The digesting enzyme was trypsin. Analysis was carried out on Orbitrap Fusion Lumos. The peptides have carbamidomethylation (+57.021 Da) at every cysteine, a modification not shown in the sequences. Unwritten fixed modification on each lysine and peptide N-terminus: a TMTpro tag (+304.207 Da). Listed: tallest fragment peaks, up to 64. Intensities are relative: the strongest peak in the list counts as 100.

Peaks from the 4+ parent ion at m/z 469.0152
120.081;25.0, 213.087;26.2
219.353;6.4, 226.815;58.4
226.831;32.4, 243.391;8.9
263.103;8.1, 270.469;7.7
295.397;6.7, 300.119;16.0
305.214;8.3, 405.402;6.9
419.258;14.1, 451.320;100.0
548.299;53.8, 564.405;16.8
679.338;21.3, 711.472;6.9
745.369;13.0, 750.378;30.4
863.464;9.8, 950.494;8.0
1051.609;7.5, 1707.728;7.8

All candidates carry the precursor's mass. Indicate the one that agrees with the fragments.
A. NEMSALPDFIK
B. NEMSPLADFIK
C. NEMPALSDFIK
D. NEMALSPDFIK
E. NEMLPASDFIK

Candidate D: NEMALSPDFIK. Matching the b and y ions to the spectrum gives 7 for A, 6 for B, 6 for C, 9 for D and 6 for E.

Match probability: 0.99
Assignments: 120.081 = Imm-F; 213.087 = PD internal; 263.103 = DF internal; 300.119 = SPD internal; 305.214 = whole tag; 419.258 = b1; 451.320 = y1; 548.299 = b2; 564.405 = y2; 679.338 = b3; 711.472 = y3; 750.378 = b4; 863.464 = b5; 950.494 = b6